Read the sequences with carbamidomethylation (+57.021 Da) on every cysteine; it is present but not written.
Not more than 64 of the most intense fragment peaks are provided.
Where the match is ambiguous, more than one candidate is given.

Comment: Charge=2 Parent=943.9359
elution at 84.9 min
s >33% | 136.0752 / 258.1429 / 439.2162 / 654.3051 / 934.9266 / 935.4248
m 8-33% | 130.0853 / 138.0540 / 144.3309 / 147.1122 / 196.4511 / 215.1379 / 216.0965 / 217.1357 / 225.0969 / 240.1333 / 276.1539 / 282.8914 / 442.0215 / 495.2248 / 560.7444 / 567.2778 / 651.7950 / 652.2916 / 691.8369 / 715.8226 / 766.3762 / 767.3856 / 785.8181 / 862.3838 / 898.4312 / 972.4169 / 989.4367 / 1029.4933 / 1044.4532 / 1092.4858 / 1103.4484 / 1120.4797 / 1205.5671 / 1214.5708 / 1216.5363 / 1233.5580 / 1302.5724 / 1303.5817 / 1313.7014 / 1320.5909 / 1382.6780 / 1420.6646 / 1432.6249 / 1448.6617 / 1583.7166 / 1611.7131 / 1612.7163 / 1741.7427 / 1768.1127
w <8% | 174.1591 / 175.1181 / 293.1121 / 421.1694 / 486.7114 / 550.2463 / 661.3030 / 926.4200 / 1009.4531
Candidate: QNFDREAQMLSQYEK
Posterior probability: 99%
PTMs: none; Formula: C80H123N23O28S; Error: -3.0 ppm; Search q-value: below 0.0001; Protein: Rapunzel 5 (rpz5, A0A671W2N1); Position in protein: 95-109; Taxon: Sparus aurata; Neutral mass: 1885.857 Da; Order not fixed by the main ion series: Q1-D4, E6-Q8
Assignments: 147.1122 y1, 276.1539 y2, 439.2162 y3, 567.2778 y4, 654.3051 y5, 767.3856 y6, 898.4312 y7, 1382.6780 y11, 691.8369 y11^2, 661.3030 b5, 989.4367 b8, 495.2248 b8^2, 1120.4797 b9, 560.7444 b9^2, 1233.5580 b10, 1320.5909 b11, 1448.6617 b12, 1611.7131 b13, 130.0853 y1-NH3, 258.1429 y2-H2O, 550.2463 y4-NH3, 1009.4531 y8-NH3, 225.0969 b2-H2O, 972.4169 b8-NH3, 486.7114 b8-NH3^2, 1103.4484 b9-NH3, 1216.5363 b10-NH3, 1302.5724 b11-H2O, 1303.5817 b11-NH3, 651.7950 b11-H2O^2, 652.2916 b11-NH3^2, 715.8226 b12-H2O^2, 1092.4858 a9, 1205.5671 a10, 1420.6646 a12, 1583.7166 a13, 934.9266 prec-H2O^2, 935.4248 prec-NH3^2, 216.0965 internal-SQ, 293.1121 internal-YE, 421.1694 internal-QYE, 136.0752 imm. Y, 1612.7163 b13+i

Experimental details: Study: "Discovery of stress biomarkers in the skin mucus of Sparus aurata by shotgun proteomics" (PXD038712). This one is from Sparus aurata. Sample details: material: skin mucus; treatment: hypoxia. enzyme=trypsin. Measurements were performed with Q Exactive as the instrument.